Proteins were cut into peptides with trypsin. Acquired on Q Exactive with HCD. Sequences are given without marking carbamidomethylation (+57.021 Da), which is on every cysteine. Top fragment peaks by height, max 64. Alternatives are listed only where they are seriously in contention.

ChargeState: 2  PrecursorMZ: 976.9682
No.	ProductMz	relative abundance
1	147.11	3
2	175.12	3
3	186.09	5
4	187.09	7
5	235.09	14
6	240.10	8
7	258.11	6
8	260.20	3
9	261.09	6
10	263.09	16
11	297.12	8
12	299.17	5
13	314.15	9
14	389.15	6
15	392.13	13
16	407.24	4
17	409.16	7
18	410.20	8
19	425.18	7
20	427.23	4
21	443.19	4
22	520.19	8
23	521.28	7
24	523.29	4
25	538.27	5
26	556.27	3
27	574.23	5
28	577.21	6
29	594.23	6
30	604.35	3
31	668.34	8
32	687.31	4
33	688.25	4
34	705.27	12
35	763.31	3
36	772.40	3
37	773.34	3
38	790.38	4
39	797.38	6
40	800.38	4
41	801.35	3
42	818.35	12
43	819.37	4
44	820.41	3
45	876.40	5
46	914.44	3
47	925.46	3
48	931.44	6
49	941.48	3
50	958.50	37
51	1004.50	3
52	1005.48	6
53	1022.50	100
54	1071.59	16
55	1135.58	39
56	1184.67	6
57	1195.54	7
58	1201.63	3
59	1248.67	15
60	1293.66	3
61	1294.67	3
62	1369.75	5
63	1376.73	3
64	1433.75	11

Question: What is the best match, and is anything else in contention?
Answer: MMEQGQILPQEFNM(ox)LK
How sure: 99%
Lower-ranked matches: none

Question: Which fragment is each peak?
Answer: 147.11 -> y1; 260.20 -> y2; 407.24 -> y3; 521.28 -> y4; 668.34 -> y5; 797.38 -> y6; 1022.50 -> y8; 1135.58 -> y9; 1248.67 -> y10; 1376.73 -> y11; 1433.75 -> y12; 263.09 -> b2; 392.13 -> b3; 520.19 -> b4; 577.21 -> b5; 705.27 -> b6; 818.35 -> b7; 931.44 -> b8; 604.35 -> y5-CH4SO; 958.50 -> y8-CH4SO; 1004.50 -> y8-H2O; 1005.48 -> y8-NH3; 1071.59 -> y9-CH4SO; 1184.67 -> y10-CH4SO; 1369.75 -> y12-CH4SO; 772.40 -> y13-H2O 2+; 235.09 -> a2; 186.09 -> int. QG; 240.10 -> int. EQ-H2O; 258.11 -> int. EQ; 261.09 -> int. ME; 299.17 -> int. GQI; 314.15 -> int. QGQ; 389.15 -> int. MEQ; 409.16 -> int. FNM(ox); 427.23 -> int. QGQI; 443.19 -> int. EQGQ; 763.31 -> int. PQEFNM(ox)

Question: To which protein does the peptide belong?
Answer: Uncharacterized protein (PSYICH_LOCUS1754, A0A9P0CJC7), residues 438 to 453.

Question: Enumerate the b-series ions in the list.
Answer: b2, b3, b4, b5, b6, b7 and b8.